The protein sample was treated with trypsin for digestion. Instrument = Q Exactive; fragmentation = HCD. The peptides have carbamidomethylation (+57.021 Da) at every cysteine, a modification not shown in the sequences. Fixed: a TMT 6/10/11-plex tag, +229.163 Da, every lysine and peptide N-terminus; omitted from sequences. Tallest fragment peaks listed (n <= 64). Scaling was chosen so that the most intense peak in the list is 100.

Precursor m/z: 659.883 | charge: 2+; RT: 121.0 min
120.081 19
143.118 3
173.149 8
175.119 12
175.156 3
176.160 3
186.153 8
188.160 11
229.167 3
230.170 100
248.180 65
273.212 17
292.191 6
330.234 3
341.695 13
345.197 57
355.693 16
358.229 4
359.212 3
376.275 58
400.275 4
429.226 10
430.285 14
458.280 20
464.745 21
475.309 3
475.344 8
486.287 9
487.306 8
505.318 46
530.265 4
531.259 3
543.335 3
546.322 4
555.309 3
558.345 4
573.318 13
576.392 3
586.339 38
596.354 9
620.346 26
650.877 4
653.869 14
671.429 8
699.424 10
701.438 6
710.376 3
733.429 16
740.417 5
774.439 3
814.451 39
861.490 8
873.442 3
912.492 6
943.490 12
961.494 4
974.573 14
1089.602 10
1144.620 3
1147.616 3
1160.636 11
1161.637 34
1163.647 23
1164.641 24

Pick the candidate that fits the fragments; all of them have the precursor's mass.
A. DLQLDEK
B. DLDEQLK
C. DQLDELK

Answer: A, DLQLDEK.

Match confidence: 0.99
Peak assignments: y1 +K = 376.28 | y2 +E = 505.32 | y3 +D = 620.35 | y4 +L = 733.43 | y5 +Q = 861.49 | y6 +L = 974.57 | b1 +D = 345.20 | b2 +L = 458.28 | b3 +Q = 586.34 | b4 +L = 699.42 | b5 +D = 814.45 | b6 +E = 943.49 | y2-H2O = 487.31 | a2 = 430.29 | a3 = 558.35 | a4 = 671.43 | p-H2O^2 = 650.88 | whole tag = 230.17